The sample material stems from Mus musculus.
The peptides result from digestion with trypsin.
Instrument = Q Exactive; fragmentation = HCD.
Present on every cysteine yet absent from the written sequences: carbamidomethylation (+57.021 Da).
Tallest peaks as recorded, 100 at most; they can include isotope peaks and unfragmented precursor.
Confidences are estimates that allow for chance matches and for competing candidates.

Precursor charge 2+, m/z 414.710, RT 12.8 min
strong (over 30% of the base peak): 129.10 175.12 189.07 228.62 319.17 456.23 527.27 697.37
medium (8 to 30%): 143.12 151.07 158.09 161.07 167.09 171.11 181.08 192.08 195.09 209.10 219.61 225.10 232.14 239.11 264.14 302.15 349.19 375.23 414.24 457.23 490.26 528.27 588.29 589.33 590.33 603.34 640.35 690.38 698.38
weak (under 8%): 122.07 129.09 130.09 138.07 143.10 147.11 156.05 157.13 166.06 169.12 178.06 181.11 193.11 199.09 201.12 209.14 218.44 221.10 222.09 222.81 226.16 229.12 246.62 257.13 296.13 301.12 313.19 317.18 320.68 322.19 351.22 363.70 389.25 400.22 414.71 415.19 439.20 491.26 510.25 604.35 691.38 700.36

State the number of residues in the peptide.
Residues: 8.

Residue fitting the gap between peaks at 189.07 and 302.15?
The spacing of 113.08 matches leucine or isoleucine (L/I), whose residue mass is 113.08.

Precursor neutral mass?
Computed: 827.405 Da. Method: (m/z − 1.00728) × 2.

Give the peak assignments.
y_1 +R: 175.12
y_2 +G: 232.14
y_3 +S: 319.17
y_4 +H: 456.23
y_4^2: 228.62
y_5 +A: 527.27
y_5^2: 264.14
y_6 +L: 640.35
y_6^2: 320.68
y_7 +G: 697.37
y_7^2: 349.19
b_2 +MG: 189.07
b_3 +L: 302.15
b_5 +AH: 510.25
y_1-17: 158.09
y_4-17: 439.20
y_4-18^2: 219.61
b_5-18^2: 246.62
a_2: 161.07
precursor^2: 414.71
internal-GL-28: 143.12
internal-GL: 171.11
internal-AH-28: 181.11
internal-AH: 209.10
internal-HS: 225.10
internal-AHS: 296.13
internal-LAH: 322.19
y_4^2 isotope: 229.12
y_4 isotope: 457.23
y_5 isotope: 528.27
y_7 isotope: 698.38

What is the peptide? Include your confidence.
MGLAHSGR, 99%

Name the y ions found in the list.
y1, y2, y3, y4, y5, y6 and y7.